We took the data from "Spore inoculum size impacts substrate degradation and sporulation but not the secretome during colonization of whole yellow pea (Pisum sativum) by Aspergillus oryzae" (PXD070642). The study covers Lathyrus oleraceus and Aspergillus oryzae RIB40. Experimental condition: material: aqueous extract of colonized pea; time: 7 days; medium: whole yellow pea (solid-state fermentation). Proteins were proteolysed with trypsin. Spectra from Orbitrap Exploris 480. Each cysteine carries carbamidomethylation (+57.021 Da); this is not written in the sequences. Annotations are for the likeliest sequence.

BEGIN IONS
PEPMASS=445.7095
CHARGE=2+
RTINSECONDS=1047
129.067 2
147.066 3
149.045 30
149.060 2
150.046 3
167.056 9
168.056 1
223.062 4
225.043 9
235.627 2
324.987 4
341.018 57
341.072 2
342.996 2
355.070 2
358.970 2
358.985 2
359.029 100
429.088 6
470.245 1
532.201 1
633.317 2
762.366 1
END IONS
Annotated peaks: 470.245 y4; 235.627 y4++; 633.317 y5; 762.366 y6; 129.067 b2
Possible peptides:
* GAEYHASR - 65%
Neutral mass: 889.404 Da